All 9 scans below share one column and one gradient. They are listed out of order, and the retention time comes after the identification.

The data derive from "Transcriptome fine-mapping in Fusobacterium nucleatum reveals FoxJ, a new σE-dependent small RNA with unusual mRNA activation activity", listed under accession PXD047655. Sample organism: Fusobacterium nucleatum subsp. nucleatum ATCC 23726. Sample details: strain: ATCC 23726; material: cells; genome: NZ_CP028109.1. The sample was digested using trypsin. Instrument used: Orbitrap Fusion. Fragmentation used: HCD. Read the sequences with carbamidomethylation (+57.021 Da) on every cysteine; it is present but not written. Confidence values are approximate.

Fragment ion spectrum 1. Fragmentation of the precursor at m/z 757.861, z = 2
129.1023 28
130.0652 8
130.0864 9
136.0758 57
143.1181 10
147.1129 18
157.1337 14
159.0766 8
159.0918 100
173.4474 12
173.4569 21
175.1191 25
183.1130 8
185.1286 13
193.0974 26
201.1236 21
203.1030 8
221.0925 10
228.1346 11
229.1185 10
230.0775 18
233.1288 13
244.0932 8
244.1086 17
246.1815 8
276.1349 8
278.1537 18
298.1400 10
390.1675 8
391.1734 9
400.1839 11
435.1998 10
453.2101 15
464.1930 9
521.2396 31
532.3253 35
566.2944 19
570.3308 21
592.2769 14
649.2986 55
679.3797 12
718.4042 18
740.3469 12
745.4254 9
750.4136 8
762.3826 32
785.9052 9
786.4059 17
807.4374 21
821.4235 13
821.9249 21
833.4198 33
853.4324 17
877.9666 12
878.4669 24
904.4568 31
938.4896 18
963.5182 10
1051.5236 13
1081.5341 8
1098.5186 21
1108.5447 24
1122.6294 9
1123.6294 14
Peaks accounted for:
y1 +K	147.1129
y2 +M	278.1537
y5 +GGE	521.2396
y6 +A	592.2769
y7 +G	649.2986
y8 +L	762.3826
y9 +A	833.4198
y10 +A	904.4568
y11 +F	1051.5236
y12 +G	1108.5447
b2 +GY	221.0925
b4 +WG	464.1930
y1-18	129.1023
y1-17	130.0864
y3-17	390.1675
a2	193.0974
int GGE	244.0932
int WG	244.1086
int GFA	276.1349
Y immonium	136.0758
W immonium	159.0918
ID: GYWGFAALGAGGEMK
Match confidence: confident
Probably co-isolated: LATECGYWPIFR, 2+, precursor 756.87. Ions: y1 175.1191, b2 185.1286, y4 532.3253, y5 718.4042, y7 938.4896, y8 1098.5186
RT: 105.8 min

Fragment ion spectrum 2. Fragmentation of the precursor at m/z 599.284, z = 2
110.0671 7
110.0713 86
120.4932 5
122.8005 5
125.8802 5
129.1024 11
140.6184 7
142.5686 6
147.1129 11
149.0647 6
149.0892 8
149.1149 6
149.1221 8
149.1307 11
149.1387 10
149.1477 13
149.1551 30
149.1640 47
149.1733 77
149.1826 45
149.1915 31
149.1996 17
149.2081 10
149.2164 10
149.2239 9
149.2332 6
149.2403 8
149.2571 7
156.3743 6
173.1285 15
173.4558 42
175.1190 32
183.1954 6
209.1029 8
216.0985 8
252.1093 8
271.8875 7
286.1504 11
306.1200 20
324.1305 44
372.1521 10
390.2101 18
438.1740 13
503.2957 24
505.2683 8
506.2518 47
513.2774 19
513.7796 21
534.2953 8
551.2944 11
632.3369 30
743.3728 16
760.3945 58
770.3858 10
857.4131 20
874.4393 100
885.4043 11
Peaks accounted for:
y1 +R	175.1190
y3 +SQ	390.2101
y4 +L	503.2957
y5 +E	632.3369
y6 +Q	760.3945
y7 +N	874.4393
y8^2 +H	506.2518
b3 +DAH	324.1305
b4 +N	438.1740
y2-17	286.1504
y6-17	743.3728
y7-17	857.4131
b3-18	306.1200
int AH	209.1029
int SQ	216.0985
int HN	252.1093
int NQE	372.1521
H immonium	110.0713
ID: DAHNQELSQR
Match confidence: confident
RT: 25.9 min

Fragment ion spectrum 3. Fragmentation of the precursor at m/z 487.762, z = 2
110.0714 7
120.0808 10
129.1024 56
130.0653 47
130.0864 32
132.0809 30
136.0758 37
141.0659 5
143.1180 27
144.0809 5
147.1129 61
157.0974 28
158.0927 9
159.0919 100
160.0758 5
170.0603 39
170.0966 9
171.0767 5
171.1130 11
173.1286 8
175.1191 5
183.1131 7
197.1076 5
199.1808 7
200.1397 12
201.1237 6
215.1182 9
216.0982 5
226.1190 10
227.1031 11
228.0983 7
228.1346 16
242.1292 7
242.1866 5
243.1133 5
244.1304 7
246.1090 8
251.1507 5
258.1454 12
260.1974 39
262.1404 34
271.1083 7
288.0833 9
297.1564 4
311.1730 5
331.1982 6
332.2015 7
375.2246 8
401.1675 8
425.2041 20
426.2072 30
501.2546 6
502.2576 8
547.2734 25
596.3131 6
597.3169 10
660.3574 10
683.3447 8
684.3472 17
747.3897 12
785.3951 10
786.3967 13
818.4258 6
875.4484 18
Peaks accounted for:
y1 +K	147.1129
y2 +L	260.1974
y3 +D	375.2246
y5 +GD	547.2734
y6 +I	660.3574
y7 +S	747.3897
y8 +A	818.4258
y9 +G	875.4484
b2 +VG	157.0974
b3 +A	228.1346
y1-17	130.0864
y2-18	242.1866
b4-18	297.1564
a2	129.1024
a3	200.1397
int GAS	216.0982
int SIG	258.1454
int GDD	288.0833
int IGDD	401.1675
ID: VGASIGDDLK
Match confidence: confident
RT: 54.0 min

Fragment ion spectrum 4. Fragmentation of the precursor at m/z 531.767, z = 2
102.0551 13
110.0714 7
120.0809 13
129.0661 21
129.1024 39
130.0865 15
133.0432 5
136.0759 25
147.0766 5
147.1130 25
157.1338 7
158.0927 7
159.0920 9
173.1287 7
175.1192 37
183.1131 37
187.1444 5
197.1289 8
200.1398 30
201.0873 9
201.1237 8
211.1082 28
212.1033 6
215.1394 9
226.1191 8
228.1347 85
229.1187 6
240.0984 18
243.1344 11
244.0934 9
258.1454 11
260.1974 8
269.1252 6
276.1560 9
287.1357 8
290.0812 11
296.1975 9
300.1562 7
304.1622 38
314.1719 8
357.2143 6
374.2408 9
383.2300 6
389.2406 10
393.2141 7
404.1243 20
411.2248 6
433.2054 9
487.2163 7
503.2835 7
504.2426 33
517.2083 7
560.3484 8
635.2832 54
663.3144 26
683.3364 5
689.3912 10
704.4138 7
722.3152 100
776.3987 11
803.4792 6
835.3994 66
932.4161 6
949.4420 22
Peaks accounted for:
y1 +R	175.1192
y2 +E	304.1622
y3 +E	433.2054
y4 +A	504.2426
y5 +M	635.2832
y6 +S	722.3152
y7 +L	835.3994
y8 +N	949.4420
b2 +LN	228.1347
y1-17	158.0927
y2-17	287.1357
y4-17	487.2163
y8-17	932.4161
b2-17	211.1082
b4-17	411.2248
a2	200.1398
int LS-28	173.1287
int LS-18	183.1131
int AE	201.0873
int LS	201.1237
E immonium	102.0551
ID: LNLSMAEER
Match confidence: confident
RT: 64.9 min

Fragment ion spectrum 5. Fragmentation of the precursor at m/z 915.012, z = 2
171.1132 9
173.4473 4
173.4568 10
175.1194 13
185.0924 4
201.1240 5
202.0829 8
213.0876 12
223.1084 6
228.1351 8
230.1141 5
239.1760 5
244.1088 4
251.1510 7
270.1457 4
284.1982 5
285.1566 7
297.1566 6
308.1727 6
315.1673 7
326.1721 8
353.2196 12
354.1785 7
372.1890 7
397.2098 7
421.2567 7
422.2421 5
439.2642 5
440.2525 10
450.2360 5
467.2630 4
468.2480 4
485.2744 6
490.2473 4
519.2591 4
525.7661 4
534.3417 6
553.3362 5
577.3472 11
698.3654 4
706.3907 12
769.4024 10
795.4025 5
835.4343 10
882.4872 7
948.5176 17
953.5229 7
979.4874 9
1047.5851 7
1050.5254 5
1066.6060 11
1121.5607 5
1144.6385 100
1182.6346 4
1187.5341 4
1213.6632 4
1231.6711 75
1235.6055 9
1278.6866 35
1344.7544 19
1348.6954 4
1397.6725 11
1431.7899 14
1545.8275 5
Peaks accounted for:
y1 +R	175.1194
y5	577.3472
y6 +E	706.3907
y7 +E	835.4343
y8 +L	948.5176
y9 +V	1047.5851
y10 +P	1144.6385
y11 +S	1231.6711
y12 +L	1344.7544
y13 +S	1431.7899
y14 +N	1545.8275
b2 +IG	171.1132
b3 +L	284.1982
b5 +NS	485.2744
y11-18	1213.6632
b5-18	467.2630
b5-17	468.2480
int SP	185.0924
int SL	201.1240
int NS	202.0829
int LN	228.1351
int GLN	285.1566
int LNS-18	297.1566
int LNS	315.1673
int GLNS	372.1890
ID: IGLNSLSPVLEEAAFLR
Match confidence: confident
RT: 129.6 min

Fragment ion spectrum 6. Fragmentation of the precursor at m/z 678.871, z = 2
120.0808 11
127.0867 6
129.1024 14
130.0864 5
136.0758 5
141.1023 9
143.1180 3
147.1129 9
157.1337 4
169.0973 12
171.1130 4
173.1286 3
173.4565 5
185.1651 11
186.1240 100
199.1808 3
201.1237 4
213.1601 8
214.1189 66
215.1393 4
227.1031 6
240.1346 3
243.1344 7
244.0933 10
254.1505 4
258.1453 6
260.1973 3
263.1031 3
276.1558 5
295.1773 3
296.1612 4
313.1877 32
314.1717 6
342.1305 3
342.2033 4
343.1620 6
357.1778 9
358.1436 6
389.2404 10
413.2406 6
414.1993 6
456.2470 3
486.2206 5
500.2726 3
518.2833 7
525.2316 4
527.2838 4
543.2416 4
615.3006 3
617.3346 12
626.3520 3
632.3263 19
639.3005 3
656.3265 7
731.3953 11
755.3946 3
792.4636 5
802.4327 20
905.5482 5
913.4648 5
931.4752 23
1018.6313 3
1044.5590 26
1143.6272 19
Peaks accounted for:
y1 +K	147.1129
y2 +E	276.1558
y3 +L	389.2404
y4 +E	518.2833
y5 +N	632.3263
y6 +V	731.3953
y7 +A	802.4327
y8 +E	931.4752
y9 +L	1044.5590
y10 +V	1143.6272
b2 +NV	214.1189
b3 +V	313.1877
b6 +LEA	626.3520
y1-18	129.1024
y1-17	130.0864
y2-18	258.1453
y4-18	500.2726
y5-17	615.3006
y8-18	913.4648
b3-18	295.1773
b3-17	296.1612
a2	186.1240
int AV-28	143.1180
int AV	171.1130
int VL-28	185.1651
int VL	213.1601
int LE-28	215.1393
int LE	243.1344
int NE	244.0933
int LEA	314.1717
int VLE	342.2033
int VNE	343.1620
int NEL	357.1778
int VLEA	413.2406
int EAVN	414.1993
int VNEL	456.2470
int NELE	486.2206
ID: NVVLEAVNELEK
Match confidence: confident
RT: 99.0 min

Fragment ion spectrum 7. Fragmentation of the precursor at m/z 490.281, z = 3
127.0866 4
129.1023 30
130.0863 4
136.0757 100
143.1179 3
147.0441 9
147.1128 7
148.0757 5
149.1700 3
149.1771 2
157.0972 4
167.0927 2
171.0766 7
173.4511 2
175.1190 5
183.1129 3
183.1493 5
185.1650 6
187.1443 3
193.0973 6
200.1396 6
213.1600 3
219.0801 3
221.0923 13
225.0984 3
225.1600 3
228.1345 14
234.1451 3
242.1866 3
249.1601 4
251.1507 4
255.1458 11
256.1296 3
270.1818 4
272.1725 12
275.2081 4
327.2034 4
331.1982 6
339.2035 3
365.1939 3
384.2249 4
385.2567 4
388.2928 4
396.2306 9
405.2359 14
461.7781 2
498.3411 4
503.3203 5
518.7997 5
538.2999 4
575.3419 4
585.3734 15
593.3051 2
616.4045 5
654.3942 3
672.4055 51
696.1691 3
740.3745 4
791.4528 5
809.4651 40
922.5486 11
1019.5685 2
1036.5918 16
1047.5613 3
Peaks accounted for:
y1 +R	175.1190
y2 +P	272.1725
y3 +L	385.2567
y4 +L	498.3411
y5 +S	585.3734
y6 +S	672.4055
y7 +H	809.4651
y7^2	405.2359
y8 +L	922.5486
y8^2	461.7781
y9 +N	1036.5918
y9^2	518.7997
y10^2 +I	575.3419
b2 +YG	221.0923
y2-17	255.1458
y6-18	654.3942
y7-18	791.4528
y7-18^2	396.2306
y9-17	1019.5685
a2	193.0973
int GV-28	129.1023
int GV	157.0972
int VI-28	185.1650
int IN-28	200.1396
int VI	213.1600
int HS	225.0984
int IN	228.1345
int LH	251.1507
int GVI	270.1818
int VIN	327.2034
int NLH	365.1939
int GVIN	384.2249
Y immonium	136.0757
ID: YGVINLHSSLLPR
Match confidence: confident
RT: 86.8 min

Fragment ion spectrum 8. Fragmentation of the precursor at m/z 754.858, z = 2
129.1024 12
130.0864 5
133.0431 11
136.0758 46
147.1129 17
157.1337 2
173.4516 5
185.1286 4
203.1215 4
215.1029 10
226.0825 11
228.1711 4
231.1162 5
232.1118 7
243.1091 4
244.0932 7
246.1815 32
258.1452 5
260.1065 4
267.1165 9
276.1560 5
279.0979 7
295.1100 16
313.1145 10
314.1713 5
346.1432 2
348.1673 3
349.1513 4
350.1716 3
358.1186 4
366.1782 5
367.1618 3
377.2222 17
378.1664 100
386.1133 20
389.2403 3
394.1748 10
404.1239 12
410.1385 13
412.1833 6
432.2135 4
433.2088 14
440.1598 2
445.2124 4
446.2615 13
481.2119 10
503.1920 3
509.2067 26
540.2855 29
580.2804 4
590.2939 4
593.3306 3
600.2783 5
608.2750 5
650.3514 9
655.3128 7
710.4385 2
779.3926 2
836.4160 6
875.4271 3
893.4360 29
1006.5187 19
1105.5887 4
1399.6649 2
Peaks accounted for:
y1 +K	147.1129
y2 +E	276.1560
y3 +I	389.2403
y4 +G	446.2615
y5 +F	593.3306
y6 +G	650.3514
y7 +E	779.3926
y8 +G	836.4160
y9 +G	893.4360
y10 +I	1006.5187
y11 +V	1105.5887
b2 +EN	244.0932
b3 +C	404.1239
b4 +V	503.1920
y1-18	129.1024
y1-17	130.0864
y2-18	258.1452
y9-18	875.4271
b2-18	226.0825
b3-18	386.1133
C(cam) immonium	133.0431
ID: ENCVIGGEGFGIEK
Match confidence: confident
RT: 75.9 min

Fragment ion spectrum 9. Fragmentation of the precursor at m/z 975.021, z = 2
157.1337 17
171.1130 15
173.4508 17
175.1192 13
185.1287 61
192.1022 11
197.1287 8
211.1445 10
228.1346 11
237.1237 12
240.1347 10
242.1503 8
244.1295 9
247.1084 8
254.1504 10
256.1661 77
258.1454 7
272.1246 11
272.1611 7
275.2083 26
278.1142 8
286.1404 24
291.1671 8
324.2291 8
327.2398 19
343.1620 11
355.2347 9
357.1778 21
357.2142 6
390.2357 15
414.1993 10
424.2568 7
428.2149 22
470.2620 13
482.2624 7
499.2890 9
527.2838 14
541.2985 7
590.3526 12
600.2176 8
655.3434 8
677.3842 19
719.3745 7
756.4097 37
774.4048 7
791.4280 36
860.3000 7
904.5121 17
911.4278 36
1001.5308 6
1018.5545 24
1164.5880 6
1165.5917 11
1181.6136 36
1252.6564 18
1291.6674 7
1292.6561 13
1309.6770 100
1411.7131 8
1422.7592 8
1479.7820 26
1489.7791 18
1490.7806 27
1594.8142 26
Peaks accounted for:
y2 +KK	275.2083
y3 +D	390.2357
y5 +SL	590.3526
y6 +S	677.3842
y7 +N	791.4280
y8 +I	904.5121
y9 +N	1018.5545
y10 +Y	1181.6136
y11 +A	1252.6564
y12 +G	1309.6770
y12^2	655.3434
y13 +I	1422.7592
y14 +G	1479.7820
y15 +D	1594.8142
b2 +LA	185.1287
b3 +A	256.1661
b4 +V	355.2347
b5 +D	470.2620
b6 +G	527.2838
y7-17	774.4048
y9-17	1001.5308
y10-17	1164.5880
y12-18	1291.6674
y12-17	1292.6561
a2	157.1337
a4	327.2398
a6	499.2890
int AV	171.1130
int NI	228.1346
int AAV	242.1503
int DK	244.1295
int VDG	272.1246
int YN	278.1142
int AVD	286.1404
int AVDG	343.1620
int AAVD	357.1778
int LDK	357.2142
ID: LAAVDGIGAYNINSSLDKK
Match confidence: confident
RT: 80.0 min